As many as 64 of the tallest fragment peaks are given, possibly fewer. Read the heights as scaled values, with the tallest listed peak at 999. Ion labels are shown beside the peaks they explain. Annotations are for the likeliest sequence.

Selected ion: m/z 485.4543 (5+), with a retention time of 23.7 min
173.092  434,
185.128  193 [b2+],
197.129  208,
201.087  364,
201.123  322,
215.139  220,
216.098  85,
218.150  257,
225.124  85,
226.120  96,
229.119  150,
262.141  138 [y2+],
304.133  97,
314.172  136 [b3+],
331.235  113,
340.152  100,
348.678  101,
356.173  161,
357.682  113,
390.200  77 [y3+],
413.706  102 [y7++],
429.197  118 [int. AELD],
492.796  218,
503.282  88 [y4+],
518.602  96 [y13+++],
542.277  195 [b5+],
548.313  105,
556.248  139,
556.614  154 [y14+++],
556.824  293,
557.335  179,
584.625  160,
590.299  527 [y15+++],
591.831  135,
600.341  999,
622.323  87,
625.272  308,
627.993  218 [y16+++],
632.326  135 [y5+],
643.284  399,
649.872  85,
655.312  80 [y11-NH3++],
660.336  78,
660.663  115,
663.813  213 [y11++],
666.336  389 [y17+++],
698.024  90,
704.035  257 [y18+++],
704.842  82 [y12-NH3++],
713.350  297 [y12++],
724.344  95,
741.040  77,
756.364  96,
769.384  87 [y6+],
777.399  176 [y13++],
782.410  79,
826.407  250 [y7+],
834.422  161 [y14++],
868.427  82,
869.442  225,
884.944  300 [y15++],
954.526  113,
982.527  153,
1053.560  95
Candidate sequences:
1. IAELDITNKVNEEKGHELQDK 0.99
PTMs: none
Monoisotopic mass: 2422.2340 Da
Precursor error: +0.5 ppm
Protein: Uncharacterized protein (pdam_00001018, A0A3M6T619)
Stretches of unproven order: I1-A2, N11-K14, D20-K21
Likely also present: AFHEASVSQDRPTAILAK, charge 4, m/z 486.01; its peaks: 218.150 (y2+), 331.235 (y3+), 356.173 (b3+), 556.248 (b5+), 643.284 (b6+)

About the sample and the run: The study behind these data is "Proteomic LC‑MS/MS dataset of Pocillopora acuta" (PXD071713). Sample: Pocillopora acuta. Experimental condition: material: whole larvae (pool of 10); time: planula larva. The enzyme used for digestion was trypsin. Mass spectrometer: Q Exactive HF. Fragmentation method: HCD.